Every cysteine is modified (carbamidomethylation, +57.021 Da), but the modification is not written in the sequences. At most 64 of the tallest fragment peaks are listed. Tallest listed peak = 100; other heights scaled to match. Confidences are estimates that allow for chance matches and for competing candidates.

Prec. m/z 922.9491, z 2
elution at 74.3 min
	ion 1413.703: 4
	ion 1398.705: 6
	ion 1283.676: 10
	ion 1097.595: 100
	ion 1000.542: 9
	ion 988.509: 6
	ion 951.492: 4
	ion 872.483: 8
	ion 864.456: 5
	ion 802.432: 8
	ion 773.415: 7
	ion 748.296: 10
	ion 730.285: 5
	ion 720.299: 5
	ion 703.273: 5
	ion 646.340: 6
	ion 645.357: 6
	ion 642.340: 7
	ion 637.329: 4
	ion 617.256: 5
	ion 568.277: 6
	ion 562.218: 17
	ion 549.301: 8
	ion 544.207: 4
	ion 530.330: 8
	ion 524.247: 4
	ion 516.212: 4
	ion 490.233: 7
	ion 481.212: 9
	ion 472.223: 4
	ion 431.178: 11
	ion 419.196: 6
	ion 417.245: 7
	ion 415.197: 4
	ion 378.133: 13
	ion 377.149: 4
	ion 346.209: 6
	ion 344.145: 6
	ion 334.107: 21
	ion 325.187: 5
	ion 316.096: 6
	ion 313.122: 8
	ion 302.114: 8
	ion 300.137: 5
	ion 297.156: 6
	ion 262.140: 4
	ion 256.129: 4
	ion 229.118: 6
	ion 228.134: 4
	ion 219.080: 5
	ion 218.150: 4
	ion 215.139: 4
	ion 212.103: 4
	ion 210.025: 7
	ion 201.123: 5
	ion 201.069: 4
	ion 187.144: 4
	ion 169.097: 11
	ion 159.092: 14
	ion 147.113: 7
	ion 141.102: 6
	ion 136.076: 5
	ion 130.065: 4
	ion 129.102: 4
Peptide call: MSDLDWPGAVQDIAGAAK, very high
Modified residues: none | Chemical formula: C80H125N21O27S | Monoisotopic mass: 1843.8774 Da | Error: +3.4 ppm | Cleavages seen: 14 of 17
Fragment ions:
	ion 1413.703: 4 [n/a]
	ion 1398.705: 6 [y14]
	ion 1283.676: 10 [y13]
	ion 1097.595: 100 [y12]
	ion 1000.542: 9 [y11]
	ion 988.509: 6 [n/a]
	ion 951.492: 4 [n/a]
	ion 872.483: 8 [y9]
	ion 864.456: 5 [n/a]
	ion 802.432: 8 [n/a]
	ion 773.415: 7 [y8]
	ion 748.296: 10 [b6]
	ion 730.285: 5 [b6-H2O]
	ion 720.299: 5 [a6]
	ion 703.273: 5 [n/a]
	ion 646.340: 6 [n/a]
	ion 645.357: 6 [y7]
	ion 642.340: 7 [y13(2+)]
	ion 637.329: 4 [n/a]
	ion 617.256: 5 [n/a]
	ion 568.277: 6 [internal PGAVQD]
	ion 562.218: 17 [b5]
	ion 549.301: 8 [y12(2+)]
	ion 544.207: 4 [b5-H2O]
	ion 530.330: 8 [y6]
	ion 524.247: 4 [n/a]
	ion 516.212: 4 [n/a]
	ion 490.233: 7 [n/a]
	ion 481.212: 9 [n/a]
	ion 472.223: 4 [n/a]
	ion 431.178: 11 [internal SDLD]
	ion 419.196: 6 [n/a]
	ion 417.245: 7 [y5]
	ion 415.197: 4 [internal LDW]
	ion 378.133: 13 [n/a]
	ion 377.149: 4 [n/a]
	ion 346.209: 6 [y4]
	ion 344.145: 6 [internal DLD]
	ion 334.107: 21 [b3]
	ion 325.187: 5 [internal PGAV]
	ion 316.096: 6 [b3-H2O]
	ion 313.122: 8 [n/a]
	ion 302.114: 8 [internal DW]
	ion 300.137: 5 [n/a]
	ion 297.156: 6 [n/a]
	ion 262.140: 4 [n/a]
	ion 256.129: 4 [n/a]
	ion 229.118: 6 [internal DL]
	ion 228.134: 4 [internal VQ]
	ion 219.080: 5 [b2]
	ion 218.150: 4 [y2]
	ion 215.139: 4 [n/a]
	ion 212.103: 4 [n/a]
	ion 210.025: 7 [n/a]
	ion 201.123: 5 [y2-NH3]
	ion 201.069: 4 [b2-H2O]
	ion 187.144: 4 [n/a]
	ion 169.097: 11 [n/a]
	ion 159.092: 14 [imm. W]
	ion 147.113: 7 [y1]
	ion 141.102: 6 [n/a]
	ion 136.076: 5 [n/a]
	ion 130.065: 4 [n/a]
	ion 129.102: 4 [y1-H2O]

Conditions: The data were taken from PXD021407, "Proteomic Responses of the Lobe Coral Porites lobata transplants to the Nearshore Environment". Sample: Porites lobata. Proteolysis: trypsin. Mass spectrometer: Q Exactive. Fragmentation method: HCD.